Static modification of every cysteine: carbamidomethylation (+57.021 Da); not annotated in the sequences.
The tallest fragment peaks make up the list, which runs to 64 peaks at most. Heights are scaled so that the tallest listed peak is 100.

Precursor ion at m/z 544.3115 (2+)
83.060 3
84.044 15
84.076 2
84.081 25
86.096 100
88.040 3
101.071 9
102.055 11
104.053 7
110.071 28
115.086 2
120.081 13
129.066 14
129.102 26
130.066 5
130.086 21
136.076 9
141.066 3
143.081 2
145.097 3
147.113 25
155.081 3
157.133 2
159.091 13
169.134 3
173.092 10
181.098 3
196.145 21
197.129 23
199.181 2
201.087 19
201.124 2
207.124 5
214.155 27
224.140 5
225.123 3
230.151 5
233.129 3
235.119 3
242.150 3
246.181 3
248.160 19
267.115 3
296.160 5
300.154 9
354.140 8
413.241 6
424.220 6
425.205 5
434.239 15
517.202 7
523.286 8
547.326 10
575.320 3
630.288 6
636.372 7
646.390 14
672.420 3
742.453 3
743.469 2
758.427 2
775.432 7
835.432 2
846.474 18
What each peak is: 147.11 y1 +K, 248.16 y2 +T, 434.24 y3 +W, 547.33 y4 +L, 646.39 y5 +V, 775.43 y6 +E, 846.47 y7 +A, 242.15 b2 +QI, 129.10 y1-H2O, 130.09 y1-NH3, 230.15 y2-H2O, 224.14 b2-H2O, 225.12 b2-NH3, 296.16 b3-NH3, 424.22 b4-H2O, 425.21 b4-NH3, 523.29 b5-H2O, 636.37 b6-H2O, 101.07 a1, 214.16 a2, 173.09 internal AE-CO, 201.09 internal AE, 300.15 internal AEV, 413.24 internal IAEV, 84.04 immonium E-H2O, 84.08 immonium K-NH3, 86.10 immonium L/I, 102.06 immonium E, 159.09 immonium W
Call: QIAEVLWTK (very strong)
Elemental formula: C51H82N12O14; Explained intensity: 68%; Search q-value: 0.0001; Neutral mass: 1086.608 Da
Probably co-isolated: DTHYLLGTAAGPHPYPTMVK, charge 4, m/z 543.03; its peaks: 246.18 y2, 354.14 b3, 517.20 b4, 575.32 y5, 630.29 b5, 835.43 y7

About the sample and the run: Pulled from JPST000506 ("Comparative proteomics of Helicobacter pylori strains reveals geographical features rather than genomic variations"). The protease here was trypsin.